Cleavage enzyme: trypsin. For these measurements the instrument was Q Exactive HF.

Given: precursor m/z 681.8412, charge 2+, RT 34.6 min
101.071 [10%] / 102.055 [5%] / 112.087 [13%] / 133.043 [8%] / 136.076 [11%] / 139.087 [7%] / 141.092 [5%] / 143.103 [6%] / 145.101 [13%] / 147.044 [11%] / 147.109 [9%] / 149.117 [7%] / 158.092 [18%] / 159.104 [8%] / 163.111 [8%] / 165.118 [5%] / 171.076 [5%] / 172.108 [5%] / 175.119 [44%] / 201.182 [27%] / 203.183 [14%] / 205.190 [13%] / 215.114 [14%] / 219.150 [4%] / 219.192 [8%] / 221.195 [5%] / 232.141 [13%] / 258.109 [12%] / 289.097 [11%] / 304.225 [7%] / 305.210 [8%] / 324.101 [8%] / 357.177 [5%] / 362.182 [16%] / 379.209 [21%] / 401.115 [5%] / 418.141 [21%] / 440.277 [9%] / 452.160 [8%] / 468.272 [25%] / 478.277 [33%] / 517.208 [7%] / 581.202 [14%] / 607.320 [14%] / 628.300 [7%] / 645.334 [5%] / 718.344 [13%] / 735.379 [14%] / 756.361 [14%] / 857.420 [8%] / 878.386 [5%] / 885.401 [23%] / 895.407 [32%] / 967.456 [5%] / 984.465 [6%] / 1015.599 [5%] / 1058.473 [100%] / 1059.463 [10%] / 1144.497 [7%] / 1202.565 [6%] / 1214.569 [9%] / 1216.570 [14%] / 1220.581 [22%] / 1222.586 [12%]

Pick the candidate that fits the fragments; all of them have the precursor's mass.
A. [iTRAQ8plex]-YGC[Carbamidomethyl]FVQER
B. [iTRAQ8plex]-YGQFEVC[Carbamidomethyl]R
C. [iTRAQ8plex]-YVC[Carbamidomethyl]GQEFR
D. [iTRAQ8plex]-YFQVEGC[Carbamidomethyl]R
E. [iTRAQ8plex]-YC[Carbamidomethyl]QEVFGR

[iTRAQ8plex]-YC[Carbamidomethyl]QEVFGR, choice E.

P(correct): 0.99
Peak labels: 101.07 [immonium Q] | 102.06 [immonium E] | 112.09 [immonium R-NH3] | 133.04 [immonium C(cam)] | 136.08 [immonium Y] | 158.09 [y1-NH3+] | 175.12 [y1+] | 215.11 [y2-NH3+] | 232.14 [y2+] | 258.11 [int. QE] | 289.10 [int. C[Carbamidomethyl]Q] | 305.21 [cleaved tag] | 357.18 [int. QEV] | 362.18 [y3-NH3+] | 379.21 [y3+] | 418.14 [int. C[Carbamidomethyl]QE] | 440.28 [a1+] | 468.27 [b1+] | 478.28 [y4+] | 517.21 [int. C[Carbamidomethyl]QEV] | 607.32 [y5+] | 628.30 [b2+] | 718.34 [y6-NH3+] | 735.38 [y6+] | 756.36 [b3+] | 878.39 [y7-NH3+] | 885.40 [b4+] | 895.41 [y7+] | 967.46 [b5-NH3+] | 984.47 [b5+]